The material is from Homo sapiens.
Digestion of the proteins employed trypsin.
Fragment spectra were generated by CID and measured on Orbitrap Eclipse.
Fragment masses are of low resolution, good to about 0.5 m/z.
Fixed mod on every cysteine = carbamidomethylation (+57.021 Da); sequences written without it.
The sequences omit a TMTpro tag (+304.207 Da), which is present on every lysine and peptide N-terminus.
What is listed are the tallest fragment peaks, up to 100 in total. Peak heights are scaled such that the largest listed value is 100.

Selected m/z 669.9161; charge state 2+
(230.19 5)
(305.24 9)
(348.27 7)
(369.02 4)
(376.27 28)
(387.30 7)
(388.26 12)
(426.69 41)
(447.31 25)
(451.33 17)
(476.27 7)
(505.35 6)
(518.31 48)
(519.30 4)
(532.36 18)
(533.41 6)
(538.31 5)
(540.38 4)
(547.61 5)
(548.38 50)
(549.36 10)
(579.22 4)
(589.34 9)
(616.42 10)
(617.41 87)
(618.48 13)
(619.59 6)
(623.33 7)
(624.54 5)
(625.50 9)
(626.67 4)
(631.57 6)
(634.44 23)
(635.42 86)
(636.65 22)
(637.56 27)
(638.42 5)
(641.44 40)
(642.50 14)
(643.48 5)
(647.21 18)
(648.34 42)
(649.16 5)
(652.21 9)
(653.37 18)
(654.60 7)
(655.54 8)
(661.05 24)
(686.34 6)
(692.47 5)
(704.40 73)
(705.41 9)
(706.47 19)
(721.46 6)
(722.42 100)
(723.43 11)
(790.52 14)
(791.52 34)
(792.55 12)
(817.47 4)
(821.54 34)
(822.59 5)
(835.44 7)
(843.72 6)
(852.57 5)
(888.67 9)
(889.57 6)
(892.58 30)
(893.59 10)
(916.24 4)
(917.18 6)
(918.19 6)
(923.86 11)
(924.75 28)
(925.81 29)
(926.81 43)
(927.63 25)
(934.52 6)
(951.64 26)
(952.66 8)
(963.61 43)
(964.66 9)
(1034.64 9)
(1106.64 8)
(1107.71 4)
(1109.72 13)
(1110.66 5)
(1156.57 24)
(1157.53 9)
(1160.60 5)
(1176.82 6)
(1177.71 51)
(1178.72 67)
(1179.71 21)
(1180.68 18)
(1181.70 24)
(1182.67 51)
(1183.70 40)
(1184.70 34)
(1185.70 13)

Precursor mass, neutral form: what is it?
1337.818 Da, calculated as (m/z − 1.00728) × 2.

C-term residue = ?
It is lysine (K).

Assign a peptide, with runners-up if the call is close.
AAAVSPSK
Reliability: very strong

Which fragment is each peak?
451.33,y1
538.31,y2
635.42,y3
722.42,y4
821.54,y5
892.58,y6
963.61,y7
376.27,b1
447.31,b2
518.31,b3
617.41,b4
704.40,b5
888.67,b7
686.34,b5-H2O
348.27,a1
661.05,prec-H2O^2
519.30,b3 M+1
618.48,b4 M+1
723.43,y4 M+1
822.59,y5 M+1
893.59,y6 M+1
964.66,y7 M+1